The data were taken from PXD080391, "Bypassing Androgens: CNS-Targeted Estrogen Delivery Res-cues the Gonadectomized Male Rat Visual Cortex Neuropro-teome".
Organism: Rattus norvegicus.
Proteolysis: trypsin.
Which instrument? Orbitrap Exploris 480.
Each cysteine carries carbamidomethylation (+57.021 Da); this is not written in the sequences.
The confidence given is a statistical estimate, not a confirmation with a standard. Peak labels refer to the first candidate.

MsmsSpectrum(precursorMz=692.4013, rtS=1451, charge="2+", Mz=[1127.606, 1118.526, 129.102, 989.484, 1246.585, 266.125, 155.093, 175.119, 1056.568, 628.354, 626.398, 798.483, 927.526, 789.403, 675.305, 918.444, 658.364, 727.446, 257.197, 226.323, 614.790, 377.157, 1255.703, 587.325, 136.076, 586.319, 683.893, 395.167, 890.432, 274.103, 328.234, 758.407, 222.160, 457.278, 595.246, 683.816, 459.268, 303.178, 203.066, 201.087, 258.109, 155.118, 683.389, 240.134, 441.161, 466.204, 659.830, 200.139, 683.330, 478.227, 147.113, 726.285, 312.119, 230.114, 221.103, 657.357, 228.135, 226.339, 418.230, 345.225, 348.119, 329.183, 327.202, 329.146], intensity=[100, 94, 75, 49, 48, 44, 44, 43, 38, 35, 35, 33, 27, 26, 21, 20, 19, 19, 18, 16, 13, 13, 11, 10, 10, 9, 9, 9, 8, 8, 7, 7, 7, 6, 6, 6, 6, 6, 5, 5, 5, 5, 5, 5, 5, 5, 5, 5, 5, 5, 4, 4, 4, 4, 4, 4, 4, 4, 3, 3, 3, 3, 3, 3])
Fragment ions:
175.119 → y1+
257.197 → b2+
328.234 → b3+
329.183 → b6++
457.278 → b4+
586.319 → b5+
626.398 → y6+
628.354 → y12++
657.357 → b6+
683.389 → precursor-H2O++
683.893 → precursor-NH3++
727.446 → y7+
758.407 → b7+
798.483 → y8+
927.526 → y9+
1056.568 → y10+
1127.606 → y11+
1255.703 → y12+
Peptide candidates: {"KKAEEATPVAALR": "99%"}
Modifications: none; Elemental formula: C60H106N18O19; Mass error: -0.1 ppm; Bonds covered: 8 of 12; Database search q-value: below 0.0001; Precursor neutral mass: 1382.788 Da
Likely interfering peptide: HQEAEMAQNAVR, charge 2, m/z 692.33; its peaks: b2+ 266.125, y3+ 345.225, b3+ 395.167, y4+ 459.268, b4+ 466.204, y5+ 587.325, b5+ 595.246, y6+ 658.364, b6+ 726.285, y7+ 789.403, y8+ 918.444, y9+ 989.484, y10+ 1118.526, y11+ 1246.585